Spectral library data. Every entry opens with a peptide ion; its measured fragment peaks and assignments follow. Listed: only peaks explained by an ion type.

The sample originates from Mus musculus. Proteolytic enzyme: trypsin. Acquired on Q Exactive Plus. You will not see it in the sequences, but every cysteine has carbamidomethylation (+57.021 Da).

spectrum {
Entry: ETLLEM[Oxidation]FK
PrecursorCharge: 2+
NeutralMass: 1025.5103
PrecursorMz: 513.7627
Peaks
74.060 : 3 = immonium T
84.045 : 5 = immonium E-H2O
84.081 : 4 = immonium K-NH3
86.097 : 100 = immonium L/I
102.055 : 5 = a1
120.081 : 6 = immonium F
129.102 : 10 = y1-H2O
130.086 : 4 = y1-NH3
147.113 : 6 = y1
187.143 : 5 = int(TL-CO)
199.180 : 11 = int(LL-CO)
203.102 : 9 = a2
213.086 : 14 = b2-H2O
215.137 : 2 = int(TL)
227.175 : 4 = int(LL)
231.096 : 6 = b2
243.133 : 4 = int(LE)
276.170 : 2 = y2-H2O
294.180 : 11 = y2
326.171 : 7 = b3-H2O
342.175 : 1 = y5++
356.217 : 1 = int(LLE)
377.217 : 6 = y3-CH4SO
390.168 : 4 = int(LEM[Oxidation])
439.254 : 1 = b4-H2O
441.215 : 12 = y3
506.259 : 14 = y4-CH4SO
552.247 : 9 = y4-H2O
570.257 : 24 = y4
619.342 : 16 = y5-CH4SO
683.340 : 26 = y5
732.426 : 10 = y6-CH4SO
796.425 : 9 = y6
}
Probability: 99%